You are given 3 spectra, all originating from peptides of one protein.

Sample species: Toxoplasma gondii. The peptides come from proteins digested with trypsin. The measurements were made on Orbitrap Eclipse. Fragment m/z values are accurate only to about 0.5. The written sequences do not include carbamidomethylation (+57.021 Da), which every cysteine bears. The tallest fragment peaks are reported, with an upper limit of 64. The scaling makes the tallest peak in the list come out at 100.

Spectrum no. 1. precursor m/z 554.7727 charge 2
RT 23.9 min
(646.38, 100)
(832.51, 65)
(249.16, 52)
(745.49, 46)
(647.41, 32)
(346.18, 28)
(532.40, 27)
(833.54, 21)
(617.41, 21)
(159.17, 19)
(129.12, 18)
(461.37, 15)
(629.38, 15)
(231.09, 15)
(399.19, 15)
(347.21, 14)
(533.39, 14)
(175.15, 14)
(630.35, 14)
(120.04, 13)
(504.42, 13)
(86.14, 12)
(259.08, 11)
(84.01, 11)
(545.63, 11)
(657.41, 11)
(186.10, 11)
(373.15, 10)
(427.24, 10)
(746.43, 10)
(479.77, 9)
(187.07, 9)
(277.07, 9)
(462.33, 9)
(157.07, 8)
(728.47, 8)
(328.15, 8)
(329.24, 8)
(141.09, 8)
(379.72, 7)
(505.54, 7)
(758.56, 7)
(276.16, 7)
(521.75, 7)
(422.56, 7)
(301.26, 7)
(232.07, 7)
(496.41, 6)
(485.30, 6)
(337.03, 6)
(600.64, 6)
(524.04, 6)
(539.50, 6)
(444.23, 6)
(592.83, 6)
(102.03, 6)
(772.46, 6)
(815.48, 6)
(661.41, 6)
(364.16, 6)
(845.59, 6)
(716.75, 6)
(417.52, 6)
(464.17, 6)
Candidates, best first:
#1 EFSVNANATR - 99%
Assignments:
| m/z | ion |
|---|---|
| 646.38 | y6+ |
| 832.51 | y8+ |
| 249.16 | a2+ |
| 745.49 | y7+ |
| 647.41 | y6+ iso1 |
| 346.18 | b3-H2O+ |
| 532.40 | y5+ |
| 461.37 | y4+ |
| 629.38 | y6-NH3+ |
| 175.15 | y1+ |
| 120.04 | immonium F |
| 746.43 | y7+ iso1 |
| 277.07 | b2+ |
| 728.47 | y7-NH3+ |
| 276.16 | y2+ |
| 444.23 | y4-NH3+ |
| 364.16 | b3+ |

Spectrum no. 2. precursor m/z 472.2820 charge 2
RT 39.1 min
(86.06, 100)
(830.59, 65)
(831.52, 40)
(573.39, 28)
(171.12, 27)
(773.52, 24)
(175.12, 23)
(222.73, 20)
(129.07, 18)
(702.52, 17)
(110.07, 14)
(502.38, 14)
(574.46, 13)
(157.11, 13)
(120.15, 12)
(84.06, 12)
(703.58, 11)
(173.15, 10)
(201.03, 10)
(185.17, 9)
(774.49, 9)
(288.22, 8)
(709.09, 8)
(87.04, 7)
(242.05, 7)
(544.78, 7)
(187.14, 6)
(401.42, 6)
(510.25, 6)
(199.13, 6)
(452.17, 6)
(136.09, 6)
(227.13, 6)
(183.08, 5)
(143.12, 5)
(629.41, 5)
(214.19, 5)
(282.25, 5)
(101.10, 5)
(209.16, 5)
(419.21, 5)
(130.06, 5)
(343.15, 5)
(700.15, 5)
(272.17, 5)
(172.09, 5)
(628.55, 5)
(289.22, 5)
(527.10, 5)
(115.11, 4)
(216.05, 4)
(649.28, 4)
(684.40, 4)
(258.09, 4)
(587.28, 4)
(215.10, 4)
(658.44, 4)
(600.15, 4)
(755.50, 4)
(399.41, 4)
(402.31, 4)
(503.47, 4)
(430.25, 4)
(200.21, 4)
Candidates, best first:
#1 IGAEATLLR - 99%
Assignments:
| m/z | ion |
|---|---|
| 830.59 | y8+ |
| 831.52 | y8+ iso1 |
| 573.39 | y5+ |
| 171.12 | b2+ |
| 773.52 | y7+ |
| 175.12 | y1+ |
| 702.52 | y6+ |
| 502.38 | y4+ |
| 574.46 | y5+ iso1 |
| 157.11 | y1-H2O+ |
| 774.49 | y7+ iso1 |
| 288.22 | y2+ |
| 401.42 | y3+ |
| 143.12 | a2+ |
| 214.19 | a3+ |
| 684.40 | y6-H2O+ |
| 755.50 | y7-H2O+ |
| 503.47 | y4+ iso1 |

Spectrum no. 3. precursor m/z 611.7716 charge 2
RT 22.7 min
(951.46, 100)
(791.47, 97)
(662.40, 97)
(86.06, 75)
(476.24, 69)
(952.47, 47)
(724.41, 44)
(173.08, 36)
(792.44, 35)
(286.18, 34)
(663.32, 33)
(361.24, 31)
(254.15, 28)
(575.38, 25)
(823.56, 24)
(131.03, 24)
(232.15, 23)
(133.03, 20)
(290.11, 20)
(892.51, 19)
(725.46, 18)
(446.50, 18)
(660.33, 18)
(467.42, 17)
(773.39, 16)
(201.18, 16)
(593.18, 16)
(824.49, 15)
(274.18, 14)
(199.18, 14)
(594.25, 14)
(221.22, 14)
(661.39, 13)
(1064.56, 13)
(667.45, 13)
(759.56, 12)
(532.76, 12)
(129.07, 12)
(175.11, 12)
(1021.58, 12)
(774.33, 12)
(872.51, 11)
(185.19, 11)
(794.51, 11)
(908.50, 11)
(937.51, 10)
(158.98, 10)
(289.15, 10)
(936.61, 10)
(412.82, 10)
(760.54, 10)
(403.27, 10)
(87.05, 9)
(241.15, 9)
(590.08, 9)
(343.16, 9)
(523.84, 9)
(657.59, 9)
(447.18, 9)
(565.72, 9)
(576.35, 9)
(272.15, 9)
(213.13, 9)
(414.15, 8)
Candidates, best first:
#1 ASLCESVDEGR - 99%
Assignments:
| m/z | ion |
|---|---|
| 951.46 | y8+ |
| 791.47 | y7+ |
| 662.40 | y6+ |
| 86.06 | immonium L/I |
| 476.24 | y4+ |
| 952.47 | y8+ iso1 |
| 792.44 | y7+ iso1 |
| 663.32 | y6+ iso1 |
| 361.24 | y3+ |
| 254.15 | b3-H2O+ |
| 575.38 | y5+ |
| 232.15 | y2+ |
| 773.39 | y7-H2O+ |
| 1064.56 | y9+ |
| 532.76 | y9++ |
| 175.11 | y1+ |
| 272.15 | b3+ |
| 414.15 | b4-H2O+ |

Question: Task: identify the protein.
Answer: Uncharacterized protein (TGME49_292950, A0A125YMU5).